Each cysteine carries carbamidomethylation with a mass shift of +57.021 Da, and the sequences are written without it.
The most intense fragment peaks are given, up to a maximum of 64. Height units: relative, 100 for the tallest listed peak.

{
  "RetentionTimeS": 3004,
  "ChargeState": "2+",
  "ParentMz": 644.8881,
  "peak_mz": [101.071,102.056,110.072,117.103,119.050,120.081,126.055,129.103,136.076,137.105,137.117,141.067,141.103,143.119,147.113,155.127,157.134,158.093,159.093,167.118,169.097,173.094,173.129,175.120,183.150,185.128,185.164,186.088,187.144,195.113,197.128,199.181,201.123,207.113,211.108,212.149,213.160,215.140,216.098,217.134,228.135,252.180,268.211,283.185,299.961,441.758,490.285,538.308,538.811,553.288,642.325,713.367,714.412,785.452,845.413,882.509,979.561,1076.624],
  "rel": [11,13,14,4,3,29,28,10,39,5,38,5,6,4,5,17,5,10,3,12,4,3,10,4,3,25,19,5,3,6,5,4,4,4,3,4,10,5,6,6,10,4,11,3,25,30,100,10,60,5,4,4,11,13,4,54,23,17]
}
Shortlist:
1. VLPPPAGYVPIR(+10)	0.99
Modified residues: a heavy SILAC label on R12
Elemental formula: C56[13C]6H99N11[15N]4O14
Calculated mass: 1287.7579 Da
Mass error: +2.9 ppm
Bond coverage: 6 of 11
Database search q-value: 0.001
Protein match: Splicing factor 3B subunit 1 (SF3B1, O75533)
Protein positions: 414-425
Order not fixed by the main ion series: V1-L2, G7-I11
Fragment annotation: 136.076: Imm-Y, 141.103: internal-PA-CO, 167.118: y1-H2O, 169.097: internal-PA, 185.128: y1, 185.164: a2, 195.113: internal-PP, 197.128: internal-VP, 213.160: b2, 441.758: y8 2+, 490.285: y9 2+, 538.811: y10 2+, 714.412: y6, 785.452: y7, 882.509: y8, 979.561: y9, 1076.624: y10

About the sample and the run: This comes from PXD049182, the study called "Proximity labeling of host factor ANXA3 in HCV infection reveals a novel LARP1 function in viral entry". Conditions of this sample: organism: Homo sapiens; hepatitis C virus; strain: Huh7.5; material: cell lysate streptavidin pull-down; extract: biotinylated proteins, streptavidin enrichment, in-gel trypsin digest. Proteins were subjected to digestion with trypsin. How were the spectra acquired? On Q Exactive, using HCD.